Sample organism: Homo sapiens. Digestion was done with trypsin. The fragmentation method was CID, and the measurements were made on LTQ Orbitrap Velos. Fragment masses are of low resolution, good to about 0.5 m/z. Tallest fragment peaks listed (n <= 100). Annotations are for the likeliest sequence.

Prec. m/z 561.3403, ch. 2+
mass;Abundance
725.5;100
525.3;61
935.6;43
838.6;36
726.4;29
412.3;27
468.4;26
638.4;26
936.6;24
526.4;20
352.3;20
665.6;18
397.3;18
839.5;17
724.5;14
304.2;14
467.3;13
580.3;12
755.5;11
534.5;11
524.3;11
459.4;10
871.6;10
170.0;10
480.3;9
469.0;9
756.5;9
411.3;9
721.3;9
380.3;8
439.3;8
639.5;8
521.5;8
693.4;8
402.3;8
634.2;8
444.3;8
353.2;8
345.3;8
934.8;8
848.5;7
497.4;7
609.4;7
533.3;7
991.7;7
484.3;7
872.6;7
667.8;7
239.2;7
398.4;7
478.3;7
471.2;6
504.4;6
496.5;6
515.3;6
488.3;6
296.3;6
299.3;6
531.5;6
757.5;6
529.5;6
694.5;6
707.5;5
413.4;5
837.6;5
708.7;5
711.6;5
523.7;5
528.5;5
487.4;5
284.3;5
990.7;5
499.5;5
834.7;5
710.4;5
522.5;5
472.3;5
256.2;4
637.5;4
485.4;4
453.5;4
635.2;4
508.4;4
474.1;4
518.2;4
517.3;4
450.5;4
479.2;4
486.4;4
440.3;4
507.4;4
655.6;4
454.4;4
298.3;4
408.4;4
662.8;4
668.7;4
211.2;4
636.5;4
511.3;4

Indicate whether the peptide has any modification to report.
Yes, it is modified: a heavy SILAC label on R9.

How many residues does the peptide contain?
The peptide is 9 residues long.

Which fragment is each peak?
y2 = 299.3, y3 = 412.3, y4 = 525.3, y5 = 638.4, y6 = 725.5, y7 = 838.6, y8 = 935.6, y8²⁺ = 468.4, b2 = 284.3, b3 = 397.3, b4 = 484.3, b6 = 710.4, y6-H2O = 707.5, a2 = 256.2, b3 13C = 398.4, y3 13C = 413.4, y4 13C = 526.4, y5 13C = 639.5, y6 13C = 726.4, y7 13C = 839.5, y8 13C = 936.6

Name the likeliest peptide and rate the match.
WPLSLIINR[Label:13C(6)15N(4)]
Match confidence: very strong